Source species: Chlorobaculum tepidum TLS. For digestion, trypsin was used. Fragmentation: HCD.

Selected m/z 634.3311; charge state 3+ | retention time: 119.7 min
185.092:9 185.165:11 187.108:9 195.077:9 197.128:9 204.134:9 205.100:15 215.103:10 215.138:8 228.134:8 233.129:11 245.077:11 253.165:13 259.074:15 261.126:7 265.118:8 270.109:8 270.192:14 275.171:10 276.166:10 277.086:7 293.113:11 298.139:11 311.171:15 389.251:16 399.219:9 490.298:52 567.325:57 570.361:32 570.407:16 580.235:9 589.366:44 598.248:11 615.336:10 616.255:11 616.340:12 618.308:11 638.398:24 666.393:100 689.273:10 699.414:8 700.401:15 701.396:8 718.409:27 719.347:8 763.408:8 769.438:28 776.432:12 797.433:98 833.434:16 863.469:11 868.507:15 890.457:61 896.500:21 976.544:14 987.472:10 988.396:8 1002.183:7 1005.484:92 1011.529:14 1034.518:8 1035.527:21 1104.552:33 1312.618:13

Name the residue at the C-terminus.
Arginine, i.e. R.

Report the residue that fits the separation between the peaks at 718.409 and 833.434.
For a gap of 115.025, the match is aspartate (D), with residue mass 115.027.

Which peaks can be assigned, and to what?
666.393 -> b(6), 797.433 -> b(7), 1005.484 -> y(9), 890.457 -> y(8), 567.325 -> b(5), 490.298 -> y(4), 589.366 -> y(5), 1104.552 -> y(10), 769.438 -> a(7), 718.409 -> y(6), 638.398 -> a(6), 896.500 -> b(8), 389.251 -> y(3), 833.434 -> y(7), 868.507 -> a(8), 700.401 -> y(6)-18, 1011.529 -> b(9), 270.192 -> b(2), 253.165 -> b(2)-17, 1312.618 -> b(12), 245.077 -> internal DE, 298.139 -> internal PAE, 987.472 -> y(9)-18, 276.166 -> y(2), 215.103 -> internal VD, 187.108 -> internal VD-28, 399.219 -> b(7)^2, 197.128 -> internal TL-18, 215.138 -> internal TL

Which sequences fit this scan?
{"LRPAEVMVDGDEVTLTR": 0.99}

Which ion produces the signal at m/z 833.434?
mz=833.434; ion=y(7); description=the last 7 residues (DEVTLTR), charge 1+